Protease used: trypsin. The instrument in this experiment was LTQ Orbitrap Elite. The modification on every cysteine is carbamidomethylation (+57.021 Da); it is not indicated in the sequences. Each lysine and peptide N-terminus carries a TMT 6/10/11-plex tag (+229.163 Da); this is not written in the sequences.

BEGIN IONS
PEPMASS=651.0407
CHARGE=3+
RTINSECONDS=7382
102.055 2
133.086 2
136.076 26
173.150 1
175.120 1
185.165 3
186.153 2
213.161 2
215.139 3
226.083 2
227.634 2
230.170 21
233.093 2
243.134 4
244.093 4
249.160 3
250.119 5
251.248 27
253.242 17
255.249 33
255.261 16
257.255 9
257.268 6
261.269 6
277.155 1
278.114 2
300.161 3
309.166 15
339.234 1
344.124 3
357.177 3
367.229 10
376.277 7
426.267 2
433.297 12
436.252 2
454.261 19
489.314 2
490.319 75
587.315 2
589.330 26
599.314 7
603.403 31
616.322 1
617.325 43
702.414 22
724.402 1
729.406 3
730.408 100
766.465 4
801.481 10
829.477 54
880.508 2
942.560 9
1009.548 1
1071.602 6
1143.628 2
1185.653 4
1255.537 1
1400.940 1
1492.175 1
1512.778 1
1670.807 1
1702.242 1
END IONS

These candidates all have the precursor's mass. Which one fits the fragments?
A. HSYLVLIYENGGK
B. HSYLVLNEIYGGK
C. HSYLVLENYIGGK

Choice C (HSYLVLENYIGGK). b and y ions matched: 12 for A, 14 for B and 17 for C.

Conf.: 99%
Fragment ions: 102.055 -> immonium E; 136.076 -> immonium Y; 185.165 -> int(LV-CO); 213.161 -> int(LV); 215.139 -> int(LE-CO); 226.083 -> int(EN-H2O); 227.634 -> b2++; 230.170 -> tag ion; 243.134 -> int(LE); 244.093 -> int(EN); 249.160 -> int(YL-CO); 250.119 -> int(NY-CO); 277.155 -> int(YL); 278.114 -> int(NY); 300.161 -> b3-H2O++; 309.166 -> b3++; 339.234 -> a1+; 357.177 -> int(LEN); 367.229 -> b1+; 376.277 -> y1+; 426.267 -> a2+; 433.297 -> y2+; 436.252 -> b2-H2O+; 454.261 -> b2+; 490.319 -> y3+; 589.330 -> a3+; 599.314 -> b3-H2O+; 603.403 -> y4+; 617.325 -> b3+; 702.414 -> a4+; 730.408 -> b4+; 766.465 -> y5+; 801.481 -> a5+; 829.477 -> b5+; 880.508 -> y6+; 942.560 -> b6+; 1009.548 -> y7+; 1071.602 -> b7+; 1185.653 -> b8+